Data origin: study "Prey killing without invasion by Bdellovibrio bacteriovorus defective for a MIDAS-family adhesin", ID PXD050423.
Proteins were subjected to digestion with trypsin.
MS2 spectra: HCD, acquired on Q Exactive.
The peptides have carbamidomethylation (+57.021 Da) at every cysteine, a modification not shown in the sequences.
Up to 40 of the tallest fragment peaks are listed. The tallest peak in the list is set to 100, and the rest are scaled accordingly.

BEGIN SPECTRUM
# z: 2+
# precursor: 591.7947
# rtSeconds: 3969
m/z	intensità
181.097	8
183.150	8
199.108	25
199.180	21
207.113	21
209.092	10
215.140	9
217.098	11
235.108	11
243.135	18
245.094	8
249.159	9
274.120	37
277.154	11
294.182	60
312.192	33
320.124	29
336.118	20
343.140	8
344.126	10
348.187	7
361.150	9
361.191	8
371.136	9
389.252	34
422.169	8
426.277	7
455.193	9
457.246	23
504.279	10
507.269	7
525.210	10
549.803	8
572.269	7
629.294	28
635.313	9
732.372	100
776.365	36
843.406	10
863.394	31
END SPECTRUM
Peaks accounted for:
389.25  y(3)
504.28  y(4)
635.31  y(5)
732.37  y(6)
209.09  b(2)
843.41  y(7)-H2O
181.10  a(2)
294.18  a(3)
344.13  internal-PMD
What it could be:
- [Gln->pyro-Glu]-QPLEPMDITR | 99%
Formula: C51H83N13O17S; Mass error: -0.2 ppm; Backbone bonds with an ion: 5 of 9; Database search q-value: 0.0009; Neutral mass: 1181.575 Da; Residues the ladder does not order: Q1-P2, L3-E4, I8-R10